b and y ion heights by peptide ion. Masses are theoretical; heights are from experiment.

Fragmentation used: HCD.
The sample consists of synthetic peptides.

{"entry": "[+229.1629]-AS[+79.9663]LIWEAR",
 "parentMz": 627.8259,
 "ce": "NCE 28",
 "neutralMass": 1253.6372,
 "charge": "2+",
 "mz_values": [175.119,246.156,301.207,375.199,468.206,561.278,581.290,674.362,694.374,787.446,880.453,1009.496,1080.533],
 "intensity_values": [270,999,120,90,180,280,50,120,300,280,70,220,50],
 "ann": ["y1","y2","b1","y3","b2","y4","b3","y5","b4","y6","b5","b6","b7"]}

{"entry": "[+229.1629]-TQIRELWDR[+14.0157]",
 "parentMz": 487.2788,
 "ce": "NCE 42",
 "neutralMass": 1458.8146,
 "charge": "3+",
 "mz_values": [189.135,304.162,331.218,364.734,429.256,444.738,459.276,485.798,490.241,501.280,572.361,578.837,603.325,636.351,732.367],
 "intensity_values": [999,140,200,110,110,20,539,70,260,30,100,30,180,100,170],
 "ann": ["y1","y2","b1","b4^2","b5^2","y6^2","b2","b6^2","y3","y7^2","b3","b7^2","y4","b8^2","y5"]}

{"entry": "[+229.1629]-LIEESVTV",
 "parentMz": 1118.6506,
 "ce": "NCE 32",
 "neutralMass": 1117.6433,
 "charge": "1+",
 "mz_values": [343.254,456.338,585.381,714.424,801.456,900.524,1001.572],
 "intensity_values": [679,509,589,739,999,500,320],
 "ann": ["b1","b2","b3","b4","b5","b6","b7"]}

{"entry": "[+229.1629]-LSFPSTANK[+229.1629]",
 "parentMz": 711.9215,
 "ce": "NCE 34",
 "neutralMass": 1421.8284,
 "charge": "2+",
 "mz_values": [343.254,376.276,423.748,430.286,490.319,497.282,561.356,577.355,662.403,674.407,749.435,761.440,846.488,862.487,933.524,993.557,1047.567,1080.589],
 "intensity_values": [799,300,70,799,230,40,190,809,130,30,100,50,999,50,50,170,50,320],
 "ann": ["b1","y1","y6^2","b2","y2","y7^2","y3","b3","y4","b4","y5","b5","y6","b6","b7","y7","b8","y8"]}

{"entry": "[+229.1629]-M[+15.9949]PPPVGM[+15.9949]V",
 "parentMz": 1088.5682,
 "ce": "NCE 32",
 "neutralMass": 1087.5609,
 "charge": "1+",
 "mz_values": [322.143,377.206,474.258,518.264,615.317,712.370,767.432,824.454],
 "intensity_values": [12,440,119,107,285,999,48,24],
 "ann": ["y3","b1","b2","y5","y6","y7","b5","b6"]}

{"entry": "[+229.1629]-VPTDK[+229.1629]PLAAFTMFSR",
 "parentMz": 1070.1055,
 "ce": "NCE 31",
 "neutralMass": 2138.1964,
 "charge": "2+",
 "mz_values": [175.119,262.151,329.239,409.219,527.339,641.308,642.366,749.426,788.376,800.479,806.940,859.413,865.999,905.990,930.450,939.534,983.050,999.624,1140.587,1209.761,1497.845,1810.972],
 "intensity_values": [70,20,799,20,10,20,390,819,30,50,30,20,20,999,20,30,20,70,140,10,120,60],
 "ann": ["y1","y2","b1","y3","b3","y5","b4","y11^2","y6","b11^2","y12^2","y7","b12^2","y14^2","y8","b13^2","b14^2","b5","y10","b7","y11","y14"]}

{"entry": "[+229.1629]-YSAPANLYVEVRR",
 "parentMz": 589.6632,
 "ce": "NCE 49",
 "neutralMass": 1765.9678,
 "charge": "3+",
 "mz_values": [175.119,215.648,329.703,331.220,393.234,411.235,430.288,467.777,480.266,524.799,551.303,559.331,608.844,648.355,658.399,719.393,821.463,833.435,946.520],
 "intensity_values": [619,80,20,20,250,20,50,10,509,10,999,20,20,90,40,230,40,210,20],
 "ann": ["y1","y3^2","y5^2","y2","b1","y6^2","y3","y7^2","b2","y8^2","b3","y4","y10^2","b4","y5","b5","y6","b6","b7"]}